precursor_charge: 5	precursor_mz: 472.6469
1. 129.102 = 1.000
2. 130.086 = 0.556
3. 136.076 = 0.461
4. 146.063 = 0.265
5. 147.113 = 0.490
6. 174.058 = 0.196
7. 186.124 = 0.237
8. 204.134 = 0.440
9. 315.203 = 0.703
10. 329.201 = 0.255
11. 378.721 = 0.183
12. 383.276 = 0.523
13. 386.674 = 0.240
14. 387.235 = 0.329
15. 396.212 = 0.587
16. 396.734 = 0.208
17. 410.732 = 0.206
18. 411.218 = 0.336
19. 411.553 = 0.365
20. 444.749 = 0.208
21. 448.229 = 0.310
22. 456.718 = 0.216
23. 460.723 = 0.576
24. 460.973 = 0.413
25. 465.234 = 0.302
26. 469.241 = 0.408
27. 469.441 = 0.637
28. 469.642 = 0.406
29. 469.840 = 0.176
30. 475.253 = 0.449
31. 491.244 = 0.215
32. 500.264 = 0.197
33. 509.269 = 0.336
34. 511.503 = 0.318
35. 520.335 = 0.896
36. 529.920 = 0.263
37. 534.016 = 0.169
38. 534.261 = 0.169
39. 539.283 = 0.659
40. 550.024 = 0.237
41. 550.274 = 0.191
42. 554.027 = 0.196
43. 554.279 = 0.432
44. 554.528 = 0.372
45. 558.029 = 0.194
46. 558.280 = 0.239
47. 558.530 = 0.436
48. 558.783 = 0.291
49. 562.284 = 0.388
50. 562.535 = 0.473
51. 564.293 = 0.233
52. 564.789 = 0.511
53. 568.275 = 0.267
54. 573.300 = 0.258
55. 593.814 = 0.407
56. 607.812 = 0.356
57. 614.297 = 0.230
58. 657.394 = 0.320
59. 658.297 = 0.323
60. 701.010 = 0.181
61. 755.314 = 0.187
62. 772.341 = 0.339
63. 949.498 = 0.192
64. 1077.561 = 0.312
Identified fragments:
129.102,y1-18
130.086,y1-17
136.076,imm(Y)
147.113,y1
186.124,y2-18
204.134,y2
329.201,b5^2
378.721,y7-17^2
383.276,b3
387.235,y7^2
410.732,b6^2
444.749,y8^2
448.229,b10^3
469.241,p-17^5
469.441,p-17^5 isotope
469.642,p-17^5 2nd isotope
469.840,p-17^5 3rd isotope
475.253,b7^2
491.244,b11^3
500.264,y9-18^2
509.269,y9^2
520.335,b4
539.283,b8^2
564.293,y10-18^2
564.789,y10-17^2
568.275,y14^3
573.300,y10^2
607.812,b9^2
657.394,b5
949.498,b7
1077.561,b8
Call: LLRHHYEQHQEDQARTLGK
Certainty: 0.99
Formula: C101H159N35O31; Theoretical neutral mass: 2358.1941 Da; Cleavages seen: 12 of 18; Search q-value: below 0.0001; Source protein: Chromodomain-helicase-DNA-binding protein Mi-2 homolog isoform X1 (LOC113504594, A0A7E5WPT3); Species: Trichoplusia ni; Precursor neutral mass: 2358.198 Da; Order not fixed by the main ion series: L1-R3, Q13-L17

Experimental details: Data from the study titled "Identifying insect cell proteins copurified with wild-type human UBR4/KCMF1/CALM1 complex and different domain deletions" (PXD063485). The sample analysed here came from Trichoplusia ni. Conditions of this sample: strain: High Five cells; material: purified recombinant human UBR4/KCMF1/CALM1 complex with copurified insect proteins; extract: HisTrap affinity and size-exclusion purification. For digestion, trypsin was used. Instrument = Orbitrap Exploris 480; fragmentation = HCD.